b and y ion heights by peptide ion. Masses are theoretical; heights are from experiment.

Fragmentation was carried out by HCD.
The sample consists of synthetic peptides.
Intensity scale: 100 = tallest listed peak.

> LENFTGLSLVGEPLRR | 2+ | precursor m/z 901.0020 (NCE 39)
175.119  100 "y1" | 243.134  84 "b2" | 357.177  53 "b3" | 541.357  31 "y4" | 598.859  12 "y11²⁺" | 649.383  15 "y12²⁺" |
662.314  8 "b6" | 722.917  9 "y13²⁺" | 727.421  12 "y6" | 779.939  18 "y14²⁺" | 826.489  14 "y7" | 1026.605  16 "y9" |
1196.711  14 "y11" | 1297.759  7 "y12"

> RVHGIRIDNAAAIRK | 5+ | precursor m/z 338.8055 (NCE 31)
147.113  9 "y1" | 197.121  17 "b3²⁺" | 208.653  2 "y3²⁺" | 225.632  3 "b4²⁺" | 240.486  2 "b6³⁺" | 244.171  8 "y4²⁺" |
256.177  19 "b2" | 279.690  4 "y5²⁺" | 303.214  17 "y2" | 315.208  1 "y6²⁺" | 316.523  51 "b8³⁺" | 354.537  23 "b9³⁺" |
378.216  1 "b10³⁺" | 393.236  3 "b3" | 416.298  23 "y3" | 416.767  2 "b7²⁺" | 450.257  4 "b4" | 474.280  73 "b8²⁺" |
487.335  49 "y4" | 531.302  100 "b9²⁺" | 558.372  14 "y5" | 563.341  1 "b5" | 564.336  1 "y10²⁺" | 566.820  15 "b10²⁺" |
602.339  4 "b11²⁺" | 629.409  3 "y6" | 649.389  1 "y12²⁺"

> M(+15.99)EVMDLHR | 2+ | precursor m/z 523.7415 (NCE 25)
175.119  18 "y1" | 277.085  41 "b2" | 336.168  3 "y5²⁺" | 376.154  51 "b3" | 385.703  10 "y6²⁺" | 425.262  23 "y3" |
450.224  3 "y7²⁺" | 507.194  4 "b4" | 540.289  37 "y4" | 622.221  7 "b5" | 671.329  100 "y5" | 735.305  2 "b6" |
770.398  79 "y6" | 872.364  8 "b7" | 899.440  14 "y7"

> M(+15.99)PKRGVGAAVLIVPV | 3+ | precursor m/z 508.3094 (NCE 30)
118.086  2 "y1" | 215.139  100 "y2" | 314.207  2 "y3" | 407.224  1 "b8²⁺" | 442.742  5 "b9²⁺" | 492.276  23 "b10²⁺" |
548.818  67 "b11²⁺" | 605.360  28 "b12²⁺" | 654.895  6 "b13²⁺" | 685.381  1 "b6" | 813.440  1 "b8" | 884.477  1 "b9" |
983.545  3 "b10" | 1096.630  5 "b11" | 1209.714  1 "b12"

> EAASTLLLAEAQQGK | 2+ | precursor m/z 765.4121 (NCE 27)
147.113  8 "y1" | 201.087  13 "b2" | 204.134  12 "y2" | 272.124  12 "b3" | 332.193  12 "y3" | 359.156  5 "b4" |
460.251  10 "y4" | 531.289  26 "y5" | 573.288  16 "b6" | 660.331  39 "y6" | 686.372  16 "b7" | 731.368  100 "y7" |
799.456  8 "b8" | 844.452  93 "y8" | 870.493  4 "b9" | 957.536  72 "y9" | 999.536  4 "b10" | 1070.620  30 "y10" |
1171.668  18 "y11" | 1258.700  14 "y12" | 1329.737  7 "y13"

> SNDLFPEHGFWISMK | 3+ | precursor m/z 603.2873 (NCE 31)
147.113  12 "y1" | 202.082  23 "b2" | 278.153  7 "y2" | 317.109  29 "b3" | 365.185  15 "y3" | 430.193  1 "b4" |
478.269  2 "y4" | 503.252  25 "y8²⁺" | 567.774  5 "y9²⁺" | 572.757  9 "b10²⁺" | 616.300  100 "y10²⁺" | 664.349  5 "y5" |
689.834  66 "y11²⁺" | 746.376  9 "y12²⁺" | 803.890  18 "y13²⁺" | 811.417  2 "y6" | 860.911  2 "y14²⁺" | 868.439  22 "y7" |
1005.497  15 "y8" | 1134.540  5 "y9" | 1231.593  16 "y10"

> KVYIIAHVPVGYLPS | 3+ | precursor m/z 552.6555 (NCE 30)
106.050  1 "y1" | 203.103  100 "y2" | 228.171  1 "b2" | 316.187  2 "y3" | 391.234  1 "b3" | 413.253  4 "b7²⁺" |
462.787  6 "b8²⁺" | 504.318  1 "b4" | 511.313  2 "b9²⁺" | 560.847  3 "b10²⁺" | 589.358  11 "b11²⁺" | 617.402  1 "b5" |
670.890  18 "b12²⁺" | 688.439  1 "b6" | 727.432  4 "b13²⁺" | 732.393  1 "y7" | 825.498  2 "b7" | 924.567  10 "b8" |
1021.619  1 "b9" | 1120.688  1 "b10" | 1177.709  2 "b11" | 1340.772  3 "b12"

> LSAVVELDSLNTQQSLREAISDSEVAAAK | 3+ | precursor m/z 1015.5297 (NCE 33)
147.113  73 "y1" | 201.123  100 "b2" | 218.150  38 "y2" | 272.160  85 "b3" | 289.187  59 "y3" | 360.224  44 "y4" |
371.229  83 "b4" | 877.426  44 "y9" | 901.966  34 "y17²⁺" | 952.490  39 "y18²⁺" | 1009.511  53 "y19²⁺" | 1109.569  90 "y21²⁺" |
1167.083  73 "y22²⁺" | 1223.625  55 "y23²⁺" | 1288.146  68 "y24²⁺" | 1337.680  58 "y25²⁺" | 1378.701  33 "b26²⁺"

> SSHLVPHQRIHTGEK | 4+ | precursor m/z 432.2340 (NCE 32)
147.113  47 "y1" | 175.071  20 "b2" | 312.130  36 "b3" | 333.177  12 "y3" | 369.200  8 "y9³⁺" | 379.701  9 "b7²⁺" |
401.551  68 "y10³⁺" | 425.214  34 "b4" | 434.225  28 "y4" | 484.767  54 "y8²⁺" | 517.955  65 "y13³⁺" | 524.283  23 "b5" |
553.297  49 "y9²⁺" | 571.283  12 "y5" | 601.823  100 "y10²⁺" | 651.357  28 "y11²⁺" | 707.899  20 "y12²⁺"

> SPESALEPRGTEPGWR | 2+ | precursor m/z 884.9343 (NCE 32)
175.119  26 "y1" | 185.092  9 "b2" | 314.135  10 "b3" | 361.198  2 "y2" | 401.167  5 "b4" | 418.220  2 "y3" |
472.204  8 "b5" | 515.273  100 "y4" | 528.273  87 "y9²⁺" | 563.280  1 "b11²⁺" | 585.288  8 "b6" | 592.794  2 "y10²⁺" |
649.336  4 "y11²⁺" | 684.855  5 "y12²⁺" | 714.330  11 "b7" | 728.371  43 "y13²⁺" | 792.892  12 "y14²⁺" | 797.878  2 "b15²⁺" |
802.384  11 "y7" | 811.383  2 "b8" | 841.418  5 "y15²⁺" | 967.484  3 "b9" | 1055.538  15 "y9" | 1125.553  3 "b11" |
1184.581  2 "y10" | 1254.596  56 "b12" | 1351.649  4 "b13" | 1408.670  4 "b14" | 1594.750  8 "b15"

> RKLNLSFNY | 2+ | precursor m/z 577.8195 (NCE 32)
182.081  81 "y1" | 256.669  3 "b4²⁺" | 285.203  11 "b2" | 296.124  99 "y2" | 313.211  7 "b5²⁺" | 356.727  31 "b6²⁺" |
398.287  18 "b3" | 430.261  30 "b7²⁺" | 443.193  11 "y3" | 487.283  58 "b8²⁺" | 512.330  54 "b4" | 530.225  3 "y4" |
625.414  64 "b5" | 712.446  94 "b6" | 859.515  100 "b7" | 973.558  51 "b8"

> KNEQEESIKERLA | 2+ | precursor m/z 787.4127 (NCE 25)
243.145  6 "b2" | 359.240  13 "y3" | 372.188  15 "b3" | 488.283  14 "y4" | 616.378  21 "y5" | 629.289  10 "b5" |
666.344  12 "y11²⁺" | 686.347  20 "b11²⁺" | 723.365  100 "y12²⁺" | 729.462  8 "y6" | 742.889  37 "b12²⁺" | 758.332  12 "b6" |
816.494  24 "y7" | 945.536  20 "y8" | 958.448  12 "b8" | 1074.579  15 "y9" | 1086.543  8 "b9" | 1202.638  11 "y10" |
1331.680  11 "y11" | 1445.723  6 "y12"